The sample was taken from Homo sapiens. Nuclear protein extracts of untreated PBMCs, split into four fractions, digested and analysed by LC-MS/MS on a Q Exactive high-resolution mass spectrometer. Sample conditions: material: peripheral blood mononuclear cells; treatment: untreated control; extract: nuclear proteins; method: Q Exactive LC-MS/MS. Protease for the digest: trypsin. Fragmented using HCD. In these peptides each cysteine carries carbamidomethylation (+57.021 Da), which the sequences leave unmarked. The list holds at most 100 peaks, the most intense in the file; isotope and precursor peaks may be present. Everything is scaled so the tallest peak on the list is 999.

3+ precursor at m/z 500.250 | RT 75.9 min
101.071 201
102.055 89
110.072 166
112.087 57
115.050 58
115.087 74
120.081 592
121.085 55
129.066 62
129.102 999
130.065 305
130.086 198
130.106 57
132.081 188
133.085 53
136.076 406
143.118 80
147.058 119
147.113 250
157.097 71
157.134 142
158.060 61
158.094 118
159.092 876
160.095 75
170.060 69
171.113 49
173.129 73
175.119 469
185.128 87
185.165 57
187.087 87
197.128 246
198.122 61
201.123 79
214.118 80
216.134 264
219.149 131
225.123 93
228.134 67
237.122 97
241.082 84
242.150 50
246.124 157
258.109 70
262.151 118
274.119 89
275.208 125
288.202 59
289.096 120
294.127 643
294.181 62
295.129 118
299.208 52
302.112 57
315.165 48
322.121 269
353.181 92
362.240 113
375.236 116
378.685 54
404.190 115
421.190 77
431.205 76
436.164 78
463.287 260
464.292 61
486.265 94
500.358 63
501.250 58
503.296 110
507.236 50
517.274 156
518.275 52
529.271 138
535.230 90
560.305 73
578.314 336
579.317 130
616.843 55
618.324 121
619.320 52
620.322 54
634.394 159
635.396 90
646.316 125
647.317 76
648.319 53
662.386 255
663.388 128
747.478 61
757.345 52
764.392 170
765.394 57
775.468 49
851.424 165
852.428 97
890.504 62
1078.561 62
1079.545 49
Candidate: [Carbamyl]-MFVGGLSWDTSKK
Reliability: confident, 99%
Molecular formula: C67H103N17O20S
Monoisotopic mass: 1497.7286 Da
Matched intensity: 46%
Protein match: Heterogeneous nuclear ribonucleoprotein A/B (HNRNPAB, Q99729)
Protein positions: 71-83
Organism: Homo sapiens
Precursor neutral mass: 1497.728 Da
Labelled peaks: 129.102 -> y1-18; 159.092 -> immonium W; 294.127 -> a2; 120.081 -> immonium F; 578.314 -> y5; 322.121 -> b2; 463.287 -> y4; 147.113 -> y1; 130.086 -> y1-17; 764.392 -> y6; 851.424 -> y7; 579.317 -> y5 iso1; 275.208 -> y2; 147.058 -> a1; 295.129 -> a2 iso1; 362.240 -> y3; 852.428 -> y7 iso1; 535.230 -> b5; 214.118 -> internal-VGG; 421.190 -> b3; 160.095 -> immonium W iso1; 560.305 -> y5-18; 228.134 -> internal-GGL; 1078.561 -> y10; 464.292 -> y4 iso1; 765.394 -> y6 iso1; 130.106 -> y1-18 iso1; 121.085 -> immonium F iso1; 507.236 -> a5; 315.165 -> internal-GGLS